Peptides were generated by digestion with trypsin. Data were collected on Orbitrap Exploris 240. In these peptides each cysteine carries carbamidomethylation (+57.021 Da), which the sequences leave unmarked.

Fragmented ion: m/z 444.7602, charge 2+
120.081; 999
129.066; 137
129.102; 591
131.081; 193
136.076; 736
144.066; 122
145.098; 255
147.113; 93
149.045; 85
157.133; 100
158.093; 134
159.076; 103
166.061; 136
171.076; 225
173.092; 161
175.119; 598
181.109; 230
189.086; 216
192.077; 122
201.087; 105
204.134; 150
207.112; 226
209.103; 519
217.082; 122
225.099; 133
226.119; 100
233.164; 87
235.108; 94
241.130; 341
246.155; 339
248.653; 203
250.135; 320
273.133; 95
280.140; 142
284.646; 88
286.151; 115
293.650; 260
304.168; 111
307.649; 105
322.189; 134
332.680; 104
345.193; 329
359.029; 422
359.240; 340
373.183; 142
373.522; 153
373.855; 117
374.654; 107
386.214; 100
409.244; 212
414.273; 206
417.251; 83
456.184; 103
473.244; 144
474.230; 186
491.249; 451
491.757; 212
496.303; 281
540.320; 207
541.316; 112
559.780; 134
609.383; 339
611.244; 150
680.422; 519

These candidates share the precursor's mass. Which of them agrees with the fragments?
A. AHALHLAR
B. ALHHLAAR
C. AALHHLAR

A, i.e. AHALHLAR. b and y ions matched: 11 for A, 4 for B and 7 for C.

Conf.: near certain, 99%
Interpreted peaks: {"158.093": "y1-NH3", "175.119": "y1", "181.109": "a2", "209.103": "b2", "246.155": "y2", "248.653": "y4²⁺", "280.140": "b3", "322.189": "b6²⁺", "359.240": "y3", "409.244": "y7²⁺", "496.303": "y4", "609.383": "y5", "680.422": "y6"}